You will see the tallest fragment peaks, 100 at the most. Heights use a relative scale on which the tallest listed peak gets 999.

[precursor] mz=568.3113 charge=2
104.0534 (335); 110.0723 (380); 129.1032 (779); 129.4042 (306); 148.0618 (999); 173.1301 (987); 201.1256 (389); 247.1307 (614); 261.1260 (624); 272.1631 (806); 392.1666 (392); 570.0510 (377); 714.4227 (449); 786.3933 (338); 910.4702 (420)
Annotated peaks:
- imm(M), 104.0534
- y1, 148.0618
- a2, 173.1301
- b2, 201.1256
- y2, 247.1307
- b3, 272.1631
- internal-PYM, 392.1666
ID: SIALLPYMVE
Match probability: 0.90
Not ruled out: none in contention
PTMs: none | Formula: C53H86N10O15S | Precursor mass error: +7.5 ppm | Matched intensity: 55% | Bonds covered: 4 of 9 | From protein: Small ribosomal subunit protein bS18 (rpsR, A0A8S0W1R9) | Location: 67-76 | Taxon: Acididesulfobacillus acetoxydans | Residues the ladder does not order: S1-I2, L4-M8

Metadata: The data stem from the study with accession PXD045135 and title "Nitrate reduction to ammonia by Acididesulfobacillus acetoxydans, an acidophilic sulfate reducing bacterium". The sample material stems from Acididesulfobacillus acetoxydans. Conditions of this sample: strain: DSM 29876; material: cells; medium: anoxic basal medium with glycerol and yeast extract; time: mid-exponential phase; treatment: sulfate as electron acceptor (20 mM sulfate). Digestion of the proteins employed trypsin. Instrument: Orbitrap Exploris 480; fragmentation: HCD.